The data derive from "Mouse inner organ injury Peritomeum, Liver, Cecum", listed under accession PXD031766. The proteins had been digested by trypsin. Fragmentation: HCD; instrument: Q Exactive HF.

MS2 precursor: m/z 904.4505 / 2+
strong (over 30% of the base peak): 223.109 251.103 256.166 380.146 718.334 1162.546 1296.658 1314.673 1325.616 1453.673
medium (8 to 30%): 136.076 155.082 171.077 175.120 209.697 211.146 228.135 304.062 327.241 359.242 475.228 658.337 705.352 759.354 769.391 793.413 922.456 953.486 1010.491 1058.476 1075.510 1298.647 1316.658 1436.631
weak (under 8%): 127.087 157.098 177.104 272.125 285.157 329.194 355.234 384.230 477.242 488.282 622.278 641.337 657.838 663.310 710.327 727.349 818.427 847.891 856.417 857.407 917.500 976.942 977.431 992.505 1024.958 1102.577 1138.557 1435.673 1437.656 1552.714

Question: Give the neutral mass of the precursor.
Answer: 1806.886 Da, the result of (m/z minus 1.00728) times 2.

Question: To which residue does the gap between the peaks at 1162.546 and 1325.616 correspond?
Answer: The residue matching the gap of 163.070 is tyrosine (Y), residue mass 163.063.

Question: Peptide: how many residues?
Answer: The peptide is 16 residues long.

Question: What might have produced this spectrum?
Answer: VGVVQYSH[+15.9949]EGTFEAIR (probable)

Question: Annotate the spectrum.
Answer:
imm(Y) 136.076
b2 157.098
y1 175.120
int(YS-CO) 223.109
int(VQ) 228.135
int(YS) 251.103
b3 256.166
a4 327.241
b4 355.234
y3 359.242
y4 488.282
y11 2+ 663.310
y12-H2O 2+ 718.334
y12 2+ 727.349
y7 793.413
y8 922.456
y9-NH3 1058.476
y9 1075.510
y10 1162.546
y11 1325.616
y12-H2O 1435.673
y12-NH3 1436.631
y12 1453.673
y13 1552.714

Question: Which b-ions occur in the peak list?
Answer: b2, b3 and b4.

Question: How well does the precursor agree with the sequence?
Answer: The calculated m/z is 904.4523, so the error is -2.0 ppm.

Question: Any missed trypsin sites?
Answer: None.